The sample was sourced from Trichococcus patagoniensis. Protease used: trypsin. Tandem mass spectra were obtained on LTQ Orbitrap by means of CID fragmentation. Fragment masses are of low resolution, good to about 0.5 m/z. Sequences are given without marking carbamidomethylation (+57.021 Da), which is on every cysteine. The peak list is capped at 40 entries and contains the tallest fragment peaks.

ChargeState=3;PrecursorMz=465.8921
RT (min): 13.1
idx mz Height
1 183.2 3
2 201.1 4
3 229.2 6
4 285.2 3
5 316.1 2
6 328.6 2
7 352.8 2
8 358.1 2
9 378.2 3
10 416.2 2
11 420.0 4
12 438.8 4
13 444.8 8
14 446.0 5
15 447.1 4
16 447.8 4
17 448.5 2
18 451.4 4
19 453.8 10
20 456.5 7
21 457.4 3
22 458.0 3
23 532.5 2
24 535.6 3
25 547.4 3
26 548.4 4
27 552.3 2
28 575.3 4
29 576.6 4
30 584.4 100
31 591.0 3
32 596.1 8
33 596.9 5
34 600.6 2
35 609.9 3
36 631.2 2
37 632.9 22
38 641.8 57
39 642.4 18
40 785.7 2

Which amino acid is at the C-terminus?
Lysine, K.

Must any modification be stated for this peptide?
Yes, as follows: oxidation on M6.

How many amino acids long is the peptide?
Its length is 12 residues.

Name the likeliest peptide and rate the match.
{"LDSKEM(+15.99)ETLADK": "98%"}

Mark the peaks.
547.4 -> y5; 584.4 -> y10++; 641.8 -> y11++; 229.2 -> b2; 632.9 -> y11-H2O++; 201.1 -> a2

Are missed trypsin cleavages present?
The count is 1, after K4.

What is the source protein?
Phosphoenolpyruvate-protein phosphotransferase (C8U37_10192, A0A2T5IR09), residues 542 to 553.

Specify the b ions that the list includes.
b2.

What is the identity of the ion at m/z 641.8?
Ion y11++ is the peak at m/z 641.8: the last 11 residues (DSKEMETLADK), charge 2+.